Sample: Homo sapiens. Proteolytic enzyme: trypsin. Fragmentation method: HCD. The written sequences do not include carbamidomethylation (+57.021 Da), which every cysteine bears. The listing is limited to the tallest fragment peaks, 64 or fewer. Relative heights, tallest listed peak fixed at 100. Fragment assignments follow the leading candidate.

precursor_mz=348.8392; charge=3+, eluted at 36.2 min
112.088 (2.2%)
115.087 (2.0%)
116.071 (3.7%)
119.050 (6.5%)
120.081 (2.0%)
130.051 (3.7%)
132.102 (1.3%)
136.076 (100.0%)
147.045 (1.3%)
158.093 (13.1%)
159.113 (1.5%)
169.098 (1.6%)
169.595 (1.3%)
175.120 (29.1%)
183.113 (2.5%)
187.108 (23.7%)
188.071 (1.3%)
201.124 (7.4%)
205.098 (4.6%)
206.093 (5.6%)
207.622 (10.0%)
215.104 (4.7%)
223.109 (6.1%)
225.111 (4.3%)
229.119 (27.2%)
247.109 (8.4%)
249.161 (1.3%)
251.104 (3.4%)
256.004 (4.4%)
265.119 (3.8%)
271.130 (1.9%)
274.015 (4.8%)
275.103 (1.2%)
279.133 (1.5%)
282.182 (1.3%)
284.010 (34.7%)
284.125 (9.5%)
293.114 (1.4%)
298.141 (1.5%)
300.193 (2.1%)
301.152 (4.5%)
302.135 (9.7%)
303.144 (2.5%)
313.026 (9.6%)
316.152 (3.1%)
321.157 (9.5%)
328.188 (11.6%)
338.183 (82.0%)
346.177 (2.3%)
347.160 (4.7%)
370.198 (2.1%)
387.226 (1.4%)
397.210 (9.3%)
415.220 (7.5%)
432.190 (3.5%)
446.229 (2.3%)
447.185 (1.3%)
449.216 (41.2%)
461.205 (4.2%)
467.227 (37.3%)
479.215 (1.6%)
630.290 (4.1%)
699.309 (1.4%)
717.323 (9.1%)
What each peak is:
| m/z | ion |
|---|---|
| 175.120 | y1 +R |
| 338.183 | y2 +Y |
| 169.595 | y2²⁺ |
| 467.227 | y3 +E |
| 630.290 | y4 +Y |
| 717.323 | y5 +S |
| 229.119 | b2 +ID |
| 328.188 | b3 +V |
| 415.220 | b4 +S |
| 158.093 | y1-NH3 |
| 321.157 | y2-NH3 |
| 449.216 | y3-H2O |
| 225.111 | y3-H2O²⁺ |
| 699.309 | y5-H2O |
| 397.210 | b4-H2O |
| 201.124 | a2 |
| 300.193 | a3 |
| 387.226 | a4 |
| 159.113 | internal VS-CO |
| 169.098 | internal VS-H2O |
| 187.108 | internal VS |
| 215.104 | internal DV |
| 223.109 | internal SY-CO |
| 251.104 | internal SY |
| 265.119 | internal YE-CO |
| 275.103 | internal YE-H2O |
| 284.125 | internal DVS-H2O |
| 293.114 | internal YE |
| 302.135 | internal DVS |
| 479.215 | internal VSYE |
| 112.088 | R-NH3 immonium |
| 136.076 | Y immonium |
Best hit: IDVSYEYR (very strong, 99%)
Calculated mass: 1043.4924 Da | Precursor error: +3.2 ppm | Observed mass: 1043.496 Da